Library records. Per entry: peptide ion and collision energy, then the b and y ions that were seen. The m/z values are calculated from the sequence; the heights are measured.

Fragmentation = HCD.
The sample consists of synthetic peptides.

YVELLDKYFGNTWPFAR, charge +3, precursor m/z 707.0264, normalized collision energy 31
175.119:8 y1
245.642:8 y4^2
246.156:3 y2
263.139:38 b2
338.682:2 y5^2
392.182:22 b3
490.277:100 y4
505.266:7 b4
618.350:2 b5
676.357:23 y5
693.851:9 y11^2
722.361:1 b12^2
733.377:2 b6
751.365:11 y12^2
777.404:12 y6
807.907:12 y13^2
861.472:2 b7
864.449:11 y14^2
891.447:8 y7
928.970:30 y15^2
948.469:21 y8
978.504:4 y16^2
1024.535:4 b8
1095.537:23 y9
1171.603:1 b9
1258.600:16 y10
1386.695:2 y11
1443.715:2 b12

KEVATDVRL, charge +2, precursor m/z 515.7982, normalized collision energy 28
258.145:10 b2
288.203:2 y2
357.213:15 b3
387.271:100 y3
428.250:7 b4
450.251:5 b8^2
502.298:7 y4
529.298:2 b5
603.346:18 y5
644.325:43 b6
674.383:43 y6
773.452:70 y7
902.494:55 y8

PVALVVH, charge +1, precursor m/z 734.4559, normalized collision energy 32
156.077:41 y1
197.128:18 b2
255.145:41 y2
268.166:73 b3
354.214:15 y3
381.250:100 b4
467.298:8 y4
480.318:72 b5
579.386:24 b6

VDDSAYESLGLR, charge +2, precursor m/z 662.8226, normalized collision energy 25
175.119:8 y1
215.103:24 b2
288.203:5 y2
330.130:21 b3
345.224:27 y3
417.162:13 b4
458.309:11 y4
488.199:20 b5
545.341:38 y5
555.775:3 y10^2
613.288:3 y11^2
651.262:8 b6
674.383:57 y6
780.305:5 b7
837.446:100 y7
867.337:2 b8
908.484:34 y8
980.421:2 b9
995.516:23 y9
1037.442:2 b10
1110.543:30 y10
1225.570:17 y11

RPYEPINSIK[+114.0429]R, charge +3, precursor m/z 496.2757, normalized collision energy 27
175.119:4 y1
254.161:4 b2
265.674:2 y3^2
273.637:7 b4^2
309.190:4 y4^2
322.164:20 b5^2
366.212:7 y5^2
378.706:2 b6^2
417.257:17 y2
435.727:4 b7^2
471.280:7 y7^2
479.243:5 b8^2
530.341:15 y3
546.267:100 b4
617.373:39 y4
643.320:35 b5
731.416:97 y5
756.404:29 b6
844.500:4 y6
870.447:6 b7
941.553:2 y7
957.479:4 b8